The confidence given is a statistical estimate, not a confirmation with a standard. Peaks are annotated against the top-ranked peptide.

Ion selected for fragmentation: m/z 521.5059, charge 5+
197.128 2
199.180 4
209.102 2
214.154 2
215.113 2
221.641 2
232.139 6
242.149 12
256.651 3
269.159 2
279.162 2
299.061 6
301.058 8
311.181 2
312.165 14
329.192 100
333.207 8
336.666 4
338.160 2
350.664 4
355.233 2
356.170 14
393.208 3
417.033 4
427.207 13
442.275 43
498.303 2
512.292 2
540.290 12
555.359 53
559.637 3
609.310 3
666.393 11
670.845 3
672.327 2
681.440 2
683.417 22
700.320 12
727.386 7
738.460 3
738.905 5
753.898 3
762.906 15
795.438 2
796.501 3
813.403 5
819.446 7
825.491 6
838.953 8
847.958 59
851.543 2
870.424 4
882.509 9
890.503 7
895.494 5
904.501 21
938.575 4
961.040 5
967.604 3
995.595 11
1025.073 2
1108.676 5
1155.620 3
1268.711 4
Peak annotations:
232.139: y2 +GR
329.192: y3 +P
442.275: y4 +L
221.641: y4(2+)
555.359: y5 +L
683.417: y6 +Q
796.501: y7 +L
356.170: b3 +AFH
427.207: b4 +A
540.290: b5 +L
700.320: b6 +C(+57.02)
350.664: b6(2+)
813.403: b7 +L
870.424: b8 +G
670.845: b13(2+)
727.386: b14(2+) +L
762.906: b15(2+) +A
819.446: b16(2+) +L
847.958: b17(2+) +G
904.501: b18(2+) +L
961.040: b19(2+) +L
1025.073: b20(2+) +Q
215.113: y2-17
311.181: y3-18
312.165: y3-17
666.393: y6-17
338.160: b3-18
753.898: b15-18(2+)
838.953: b17-18(2+)
895.494: b18-18(2+)
512.292: a5
672.327: a6
209.102: internal HA
214.154: internal LQ-28
242.149: internal LQ
355.233: internal LLQ
First choice: AFHALC(+57.02)LGSGGLRLALGLLQLLPGR (near certain)
Modified residues: carbamidomethylation on C6
Precursor mass error: +1.4 ppm
Explained intensity: 80%
Cleavages seen: 17 of 24
Protein match: G-protein coupled receptor 143 (GPR143, P51810)
Residues: 28-52
Protein's organism: Homo sapiens
Observed mass: 2602.493 Da
Residues whose order the peaks leave open: A1-H3, S9-R13, G24-R25

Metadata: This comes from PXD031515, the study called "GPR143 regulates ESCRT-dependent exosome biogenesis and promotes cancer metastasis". The biological material was derived from Homo sapiens. Instrument of acquisition: Q Exactive.